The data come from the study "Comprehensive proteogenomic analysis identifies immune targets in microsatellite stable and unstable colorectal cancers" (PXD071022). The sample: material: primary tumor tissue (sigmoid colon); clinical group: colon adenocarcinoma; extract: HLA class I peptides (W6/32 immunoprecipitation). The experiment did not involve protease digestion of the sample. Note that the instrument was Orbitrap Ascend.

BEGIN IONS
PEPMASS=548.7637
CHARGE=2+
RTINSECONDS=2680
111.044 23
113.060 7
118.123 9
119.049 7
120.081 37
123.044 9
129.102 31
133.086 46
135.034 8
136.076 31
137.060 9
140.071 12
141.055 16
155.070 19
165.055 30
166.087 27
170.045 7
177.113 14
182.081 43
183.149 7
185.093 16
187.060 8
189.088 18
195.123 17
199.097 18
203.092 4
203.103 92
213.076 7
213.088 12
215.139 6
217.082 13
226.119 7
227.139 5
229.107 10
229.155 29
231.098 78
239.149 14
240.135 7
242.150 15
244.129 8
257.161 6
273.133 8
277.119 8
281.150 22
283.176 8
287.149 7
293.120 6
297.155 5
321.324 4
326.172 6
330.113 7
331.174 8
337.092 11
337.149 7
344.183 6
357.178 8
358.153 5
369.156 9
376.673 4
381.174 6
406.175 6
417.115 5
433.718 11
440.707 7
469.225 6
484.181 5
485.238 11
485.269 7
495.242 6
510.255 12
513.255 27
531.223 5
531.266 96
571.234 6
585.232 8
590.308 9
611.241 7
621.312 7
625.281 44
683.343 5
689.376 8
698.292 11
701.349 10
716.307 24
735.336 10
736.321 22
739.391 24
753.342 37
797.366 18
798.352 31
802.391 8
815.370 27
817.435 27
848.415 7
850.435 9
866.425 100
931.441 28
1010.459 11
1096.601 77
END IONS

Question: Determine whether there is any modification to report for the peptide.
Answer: The answer is no.

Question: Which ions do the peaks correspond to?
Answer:
166.087 y1 +F
510.255 y4 +KSE
625.281 y5 +D
753.342 y6 +Q
866.425 y7 +L
433.718 y7++
231.098 b2 +TE
344.183 b3 +L
802.391 b7
931.441 b8 +E
277.119 y2-H2O
735.336 y6-H2O
736.321 y6-NH3
848.415 y7-H2O
213.088 b2-H2O
326.172 b3-H2O
203.103 a2
357.178 internal-LQD
485.269 internal-LQDK
120.081 imm. F

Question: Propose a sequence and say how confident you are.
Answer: TELQDKSEF
Reliability: 99%

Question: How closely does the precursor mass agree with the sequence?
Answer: A theoretical m/z of 548.7615 puts the error at +4.0 ppm.

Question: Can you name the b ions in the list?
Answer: b2, b3, b7 and b8.